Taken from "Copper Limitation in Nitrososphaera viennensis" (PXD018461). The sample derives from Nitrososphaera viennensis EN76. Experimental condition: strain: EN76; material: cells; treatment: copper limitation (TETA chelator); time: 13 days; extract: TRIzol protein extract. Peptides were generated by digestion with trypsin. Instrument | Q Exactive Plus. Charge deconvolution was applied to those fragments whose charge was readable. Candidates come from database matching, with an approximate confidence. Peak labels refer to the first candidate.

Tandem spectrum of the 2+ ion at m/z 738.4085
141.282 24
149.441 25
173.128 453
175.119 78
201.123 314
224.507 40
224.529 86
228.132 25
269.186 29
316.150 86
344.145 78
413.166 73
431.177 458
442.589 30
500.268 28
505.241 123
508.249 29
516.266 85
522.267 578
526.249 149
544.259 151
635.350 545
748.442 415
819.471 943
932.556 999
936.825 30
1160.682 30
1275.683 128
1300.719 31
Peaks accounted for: 175.119 y1 +R, 522.267 y4 +PSY, 635.350 y5 +L, 748.442 y6 +I, 819.471 y7 +A, 932.556 y8 +L, 1275.683 y11 +DDI, 201.123 b2 +SL, 316.150 b3 +D, 431.177 b4 +D, 544.259 b5 +I, 505.241 y4-NH3, 413.166 b4-H2O, 526.249 b5-H2O, 173.128 a2, 516.266 a5, 344.145 internal LDD
Proposed sequence: SLDDILAILPSYR
Match confidence: 0.99
Modified residues: none | Elemental formula: C67H110N16O21 | Calculated mass: 1474.8031 Da | Mass error: -0.5 ppm | Backbone bonds with an ion: 9 of 12 | Protein: Putative TatD-like deoxyribonuclease (NVIE_010160, A0A060HPW8) | Position in protein: 136-148 | Measured neutral mass: 1474.802 Da | Stretches of unproven order: S1-L2, P10-Y12